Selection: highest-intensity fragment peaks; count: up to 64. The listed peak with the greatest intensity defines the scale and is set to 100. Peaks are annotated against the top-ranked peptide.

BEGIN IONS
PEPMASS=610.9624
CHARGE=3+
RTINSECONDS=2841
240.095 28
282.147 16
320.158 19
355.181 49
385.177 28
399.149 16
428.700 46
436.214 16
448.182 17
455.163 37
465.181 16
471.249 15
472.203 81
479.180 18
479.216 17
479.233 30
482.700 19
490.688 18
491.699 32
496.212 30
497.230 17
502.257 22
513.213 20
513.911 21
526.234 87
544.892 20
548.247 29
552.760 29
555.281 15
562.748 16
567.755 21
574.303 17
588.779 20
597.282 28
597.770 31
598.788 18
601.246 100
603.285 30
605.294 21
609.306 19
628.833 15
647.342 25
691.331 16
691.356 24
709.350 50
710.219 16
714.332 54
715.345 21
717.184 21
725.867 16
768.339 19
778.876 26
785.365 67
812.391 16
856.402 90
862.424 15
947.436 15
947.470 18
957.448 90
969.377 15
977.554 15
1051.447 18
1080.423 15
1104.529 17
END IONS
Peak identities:
240.095	b2-NH3
320.158	internal FTA
385.177	b3
428.700	y7 2+
471.249	internal QQLT
472.203	y3
479.233	y8 2+
496.212	b4-NH3
552.760	y9 2+
601.246	y4
603.285	y10 2+
605.294	precursor-NH3 3+
709.350	b6-H2O
714.332	y5
715.345	y12-NH3 2+
768.339	y6-NH3
778.876	y13-H2O 2+
785.365	y6
856.402	y7
957.448	y8
1104.529	y9
Sequence: QQQQLTFTAALEHC[+57.0215]R
Confidence in the match: high, 99%
PTMs: carbamidomethylation on C14 | Elemental formula: C77H123N25O25S | Calculated mass: 1829.8843 Da | Precursor error: -10.3 ppm | Precursor neutral mass: 1829.865 Da | Residues whose order the peaks leave open: Q4-L5, H13-R15

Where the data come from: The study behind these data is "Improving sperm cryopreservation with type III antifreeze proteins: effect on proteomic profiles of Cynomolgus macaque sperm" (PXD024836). Conditions of this sample: organism: Macaca fascicularis; material: sperm. Protease: trypsin. The instrument used was timsTOF Pro.